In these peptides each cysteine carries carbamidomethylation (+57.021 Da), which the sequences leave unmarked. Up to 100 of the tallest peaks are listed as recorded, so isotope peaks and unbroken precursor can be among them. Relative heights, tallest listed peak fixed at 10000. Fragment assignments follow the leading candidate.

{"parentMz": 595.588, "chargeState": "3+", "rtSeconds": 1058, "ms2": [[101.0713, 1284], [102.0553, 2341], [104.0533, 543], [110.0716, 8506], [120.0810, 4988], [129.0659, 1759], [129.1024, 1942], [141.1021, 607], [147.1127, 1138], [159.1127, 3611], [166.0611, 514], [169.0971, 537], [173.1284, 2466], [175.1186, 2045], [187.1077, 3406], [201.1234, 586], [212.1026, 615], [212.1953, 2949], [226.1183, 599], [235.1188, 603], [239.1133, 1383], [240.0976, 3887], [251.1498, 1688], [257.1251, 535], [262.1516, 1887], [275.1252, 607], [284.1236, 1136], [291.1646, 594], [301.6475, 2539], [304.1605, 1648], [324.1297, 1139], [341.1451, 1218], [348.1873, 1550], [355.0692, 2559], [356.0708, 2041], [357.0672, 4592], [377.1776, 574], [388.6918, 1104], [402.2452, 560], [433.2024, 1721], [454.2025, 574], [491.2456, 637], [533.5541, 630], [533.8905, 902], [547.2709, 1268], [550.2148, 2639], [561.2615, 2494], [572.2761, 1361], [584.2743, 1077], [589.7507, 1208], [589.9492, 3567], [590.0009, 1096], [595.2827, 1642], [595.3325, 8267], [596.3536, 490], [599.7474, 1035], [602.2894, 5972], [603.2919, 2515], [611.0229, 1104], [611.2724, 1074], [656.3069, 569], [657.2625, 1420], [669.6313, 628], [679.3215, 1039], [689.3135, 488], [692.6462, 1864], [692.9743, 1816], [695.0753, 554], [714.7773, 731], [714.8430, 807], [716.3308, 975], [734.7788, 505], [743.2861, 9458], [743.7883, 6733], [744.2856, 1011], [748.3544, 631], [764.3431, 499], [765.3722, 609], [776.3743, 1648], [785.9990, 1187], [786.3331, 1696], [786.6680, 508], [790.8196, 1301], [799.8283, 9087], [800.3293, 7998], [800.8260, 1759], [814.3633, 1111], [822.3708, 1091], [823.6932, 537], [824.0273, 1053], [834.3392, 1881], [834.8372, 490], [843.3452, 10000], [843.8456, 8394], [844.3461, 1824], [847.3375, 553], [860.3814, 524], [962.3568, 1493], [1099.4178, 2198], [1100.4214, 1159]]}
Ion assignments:
147.1127	y1 +K
291.1646	y3 +SG
348.1873	y4 +G
572.2761	y6 +SH
847.3375	y8 +CD
962.3568	y9 +D
1099.4178	y10 +H
550.2148	y10(2+)
599.7474	y11(2+) +V
657.2625	y12(2+) +D
714.7773	y13(2+) +D
743.2861	y14(2+) +G
799.8283	y15(2+) +L
533.5541	y15(3+)
843.3452	y16(2+) +S
187.1077	b2 +VS
129.1024	y1-H2O
734.7788	y14-NH3(2+)
790.8196	y15-H2O(2+)
834.3392	y16-H2O(2+)
169.0971	b2-H2O
159.1127	a2
110.0716	imm(H)
533.8905	y15(3+) isotope
743.7883	y14(2+) isotope
744.2856	y14(2+) 2nd isotope
800.3293	y15(2+) isotope
800.8260	y15(2+) 2nd isotope
834.8372	y16-H2O(2+) isotope
843.8456	y16(2+) isotope
844.3461	y16(2+) 2nd isotope
1100.4214	y10 isotope
Putative peptide: VSLGDDVHDCDSHGSGK (0.99)
Chemical formula: C70H109N23O30S
Calculated monoisotopic mass: 1783.7431 Da
Explained intensity: 48%
Protein's organism: Homo sapiens
Neutral mass: 1783.742 Da

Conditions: The analysed material came from Homo sapiens. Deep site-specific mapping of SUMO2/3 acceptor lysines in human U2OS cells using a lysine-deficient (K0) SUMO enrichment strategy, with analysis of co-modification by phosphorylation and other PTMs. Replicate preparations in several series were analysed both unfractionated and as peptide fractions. Protease for the digest: trypsin. Fragmentation = HCD.